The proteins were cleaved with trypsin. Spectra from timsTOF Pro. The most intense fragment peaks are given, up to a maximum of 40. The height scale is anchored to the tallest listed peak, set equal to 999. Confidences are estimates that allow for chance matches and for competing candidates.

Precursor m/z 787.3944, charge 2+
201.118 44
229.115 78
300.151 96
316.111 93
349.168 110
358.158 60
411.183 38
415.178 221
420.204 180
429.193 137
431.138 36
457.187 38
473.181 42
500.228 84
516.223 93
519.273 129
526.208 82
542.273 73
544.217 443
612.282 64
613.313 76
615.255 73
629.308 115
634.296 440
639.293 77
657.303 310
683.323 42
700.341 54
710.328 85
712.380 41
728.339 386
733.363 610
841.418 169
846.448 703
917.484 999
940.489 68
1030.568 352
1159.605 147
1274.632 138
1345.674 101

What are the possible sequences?
1) DLADELALVDVASDK: 99%

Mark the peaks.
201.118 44 a2
229.115 78 b2
300.151 96 b3
316.111 93 int ADE
349.168 110 y3
358.158 60 int DEL
411.183 38 unassigned
415.178 221 b4
420.204 180 y4
429.193 137 int LADE
431.138 36 unassigned
457.187 38 unassigned
473.181 42 unassigned
500.228 84 unassigned
516.223 93 a5
519.273 129 y5
526.208 82 b5-H2O
542.273 73 unassigned
544.217 443 b5
612.282 64 unassigned
613.313 76 unassigned
615.255 73 unassigned
629.308 115 y12-NH3 2+
634.296 440 y6
639.293 77 b6-H2O
657.303 310 b6
683.323 42 unassigned
700.341 54 a7
710.328 85 b7-H2O
712.380 41 unassigned
728.339 386 b7
733.363 610 y7
841.418 169 b8
846.448 703 y8
917.484 999 y9
940.489 68 b9
1030.568 352 y10
1159.605 147 y11
1274.632 138 y12
1345.674 101 y13

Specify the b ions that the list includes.
b2, b3, b4, b5, b6, b7, b8 and b9.

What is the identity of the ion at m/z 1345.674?
That peak, m/z 1345.674, is y13: the last 13 residues (ADELALVDVASDK), charge 1+.

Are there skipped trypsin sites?
Count: 0.